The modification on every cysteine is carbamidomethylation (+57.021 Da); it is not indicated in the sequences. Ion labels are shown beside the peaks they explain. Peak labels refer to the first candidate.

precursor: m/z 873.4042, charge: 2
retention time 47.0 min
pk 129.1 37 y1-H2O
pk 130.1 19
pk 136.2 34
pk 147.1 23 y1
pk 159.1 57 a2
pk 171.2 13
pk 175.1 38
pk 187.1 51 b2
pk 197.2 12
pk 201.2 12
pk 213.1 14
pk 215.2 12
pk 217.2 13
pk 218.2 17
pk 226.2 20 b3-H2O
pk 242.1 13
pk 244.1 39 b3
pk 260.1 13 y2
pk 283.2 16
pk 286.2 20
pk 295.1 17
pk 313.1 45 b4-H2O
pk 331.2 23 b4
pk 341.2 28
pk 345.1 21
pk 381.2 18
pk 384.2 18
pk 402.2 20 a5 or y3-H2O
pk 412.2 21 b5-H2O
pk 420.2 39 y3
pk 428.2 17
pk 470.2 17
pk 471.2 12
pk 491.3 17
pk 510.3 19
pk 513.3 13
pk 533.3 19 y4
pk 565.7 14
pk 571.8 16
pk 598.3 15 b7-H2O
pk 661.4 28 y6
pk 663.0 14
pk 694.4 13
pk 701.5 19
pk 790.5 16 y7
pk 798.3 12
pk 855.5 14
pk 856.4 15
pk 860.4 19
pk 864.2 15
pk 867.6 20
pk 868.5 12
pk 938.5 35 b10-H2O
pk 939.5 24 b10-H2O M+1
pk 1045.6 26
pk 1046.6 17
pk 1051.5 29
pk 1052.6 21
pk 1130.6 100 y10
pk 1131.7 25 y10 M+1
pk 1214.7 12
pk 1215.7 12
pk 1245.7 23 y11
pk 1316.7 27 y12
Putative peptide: ADGSVADPNEEGAICIK [99%]
PTMs: only the fixed ones; Molecular formula: C71H116N20O29S; Calculated mass: 1744.7938 Da; Error: +0.0 ppm; Intensity explained: 49%; Cleavages seen: 12 of 16; Protein match: AMP-dependent synthetase and ligase (MSMEI_5255, I7FS83); Protein's organism: Mycolicibacterium smegmatis; Precursor neutral mass: 1744.794 Da; Order taken from the database: A1-D2, P8-E10, G12-A13

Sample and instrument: Material from Mycolicibacterium smegmatis was analysed. Experimental condition: material: whole cells; medium: Middlebrook 7H9; time: mid-exponential phase (OD600 0.8); genotype: wild type. The digest was prepared with trypsin. Instrument of acquisition: Orbitrap Fusion. Expect fragment mass errors of up to 0.5 m/z.